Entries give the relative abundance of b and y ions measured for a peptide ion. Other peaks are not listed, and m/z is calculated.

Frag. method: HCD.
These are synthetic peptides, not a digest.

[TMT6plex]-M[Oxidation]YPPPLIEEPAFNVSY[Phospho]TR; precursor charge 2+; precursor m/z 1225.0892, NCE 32
175.119	10	y(1)+
276.167	4	y(2)+
377.206	56	b(1)+
519.196	3	y(3)+
540.269	100	b(2)+
606.228	9	y(4)+
637.322	17	b(3)+
705.297	6	y(5)+
819.340	9	y(6)+
858.406	5	y(14)++
906.932	30	y(15)++
944.511	9	b(6)+
955.458	73	y(16)++
966.408	7	y(7)+
1036.990	7	y(17)++
1057.595	7	b(7)+
1134.498	50	y(9)+
1186.638	5	b(8)+
1263.541	6	y(10)+
1315.681	11	b(9)+
1392.583	8	y(11)+
1483.770	3	b(11)+
1505.667	5	y(12)+
1618.751	4	y(13)+
1715.804	17	y(14)+
1812.857	24	y(15)+
1909.910	33	y(16)+

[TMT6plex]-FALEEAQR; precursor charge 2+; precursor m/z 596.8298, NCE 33
175.119	68	y(1)+
303.178	6	y(2)+
374.215	61	y(3)+
377.239	41	b(1)+
448.276	38	b(2)+
503.257	33	y(4)+
561.360	42	b(3)+
632.300	14	y(5)+
690.402	74	b(4)+
745.384	25	y(6)+
816.421	53	y(7)+
819.445	100	b(5)+
890.482	48	b(6)+
1018.541	32	b(7)+

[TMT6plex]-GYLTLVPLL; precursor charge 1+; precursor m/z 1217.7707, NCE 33
287.192	4	b(1)+
342.239	4	y(3)+
450.255	16	b(2)+
563.339	24	b(3)+
664.387	65	b(4)+
777.471	100	b(5)+
876.539	68	b(6)+
973.592	5	b(7)+
1086.676	6	b(8)+

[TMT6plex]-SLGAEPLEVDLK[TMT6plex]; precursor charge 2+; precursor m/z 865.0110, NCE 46
317.202	100	b(1)+
376.276	45	y(1)+
430.286	41	b(2)+
487.308	100	b(3)+
489.360	60	y(2)+
558.345	63	b(4)+
604.387	15	y(3)+
687.387	53	b(5)+
703.455	9	y(4)+
784.440	11	b(6)+
832.498	4	y(5)+
897.524	7	b(7)+
945.582	2	y(6)+
1026.567	4	b(8)+
1042.635	5	y(7)+
1240.662	1	b(10)+

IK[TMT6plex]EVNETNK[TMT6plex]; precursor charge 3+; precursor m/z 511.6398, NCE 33
236.178	8	b(2)++
296.187	8	y(3)++
300.700	23	b(3)++
376.276	49	y(1)+
407.255	6	b(5)++
471.349	31	b(2)+
471.777	8	b(6)++
490.319	81	y(2)+
591.366	88	y(3)+
600.392	100	b(3)+
699.460	33	b(4)+
720.409	30	y(4)+
813.503	8	b(5)+
834.452	52	y(5)+

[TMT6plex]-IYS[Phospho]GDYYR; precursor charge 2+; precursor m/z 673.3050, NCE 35
175.119	78	y(1)+
338.182	9	y(2)+
343.254	43	b(1)+
501.246	100	y(3)+
506.318	12	b(2)+
616.273	2	y(4)+
845.364	6	b(5)+
1008.428	2	b(6)+

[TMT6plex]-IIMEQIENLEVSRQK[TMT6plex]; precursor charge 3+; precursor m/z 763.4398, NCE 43
330.721	2	y(3)++
343.254	100	b(1)+
374.237	4	y(4)++
376.276	37	y(1)+
423.772	10	y(5)++
456.338	75	b(2)+
488.293	3	y(6)++
504.334	28	y(2)+
544.835	2	y(7)++
587.379	47	b(3)+
601.856	6	y(8)++
660.435	3	y(3)+
666.378	2	y(9)++
716.421	59	b(4)+
747.467	8	y(4)+
786.949	3	y(11)++
844.480	62	b(5)+
846.536	14	y(5)+
851.470	3	y(12)++
916.991	2	y(13)++
957.564	14	b(6)+
973.533	4	y(14)++
975.578	13	y(6)+
1086.607	9	b(7)+
1088.662	10	y(7)+
1200.650	6	b(8)+
1202.705	13	y(8)+
1313.734	4	b(9)+
1331.748	15	y(9)+
1444.832	7	y(10)+
1572.891	4	y(11)+
1701.933	5	y(12)+

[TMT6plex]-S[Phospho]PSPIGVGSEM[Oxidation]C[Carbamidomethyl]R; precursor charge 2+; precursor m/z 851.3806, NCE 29
175.119	14	y(1)+
335.150	3	y(2)+
397.169	100	b(1)+
482.185	5	y(3)+
561.258	4	y(10)++
581.253	4	b(3)+
611.228	1	y(4)+
698.260	1	y(5)+
755.281	10	y(6)+
791.390	10	b(5)+
848.412	6	b(6)+
854.349	2	y(7)+
911.371	10	y(8)+
947.480	5	b(7)+
1004.502	1	b(8)+
1024.455	1	y(9)+
1121.508	12	y(10)+
1208.540	1	y(11)+
1220.576	1	b(10)+
1305.593	32	y(12)+

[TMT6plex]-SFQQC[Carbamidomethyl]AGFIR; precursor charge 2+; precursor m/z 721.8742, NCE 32
175.119	100	y(1)+
288.203	10	y(2)+
317.202	52	b(1)+
464.271	31	b(2)+
492.293	13	y(4)+
563.330	23	y(5)+
592.329	41	b(3)+
720.388	37	b(4)+
723.361	26	y(6)+
851.419	33	y(7)+
880.418	29	b(5)+
951.456	34	b(6)+
979.478	40	y(8)+
1008.477	95	b(7)+
1126.546	50	y(9)+
1155.545	70	b(8)+
1268.630	54	b(9)+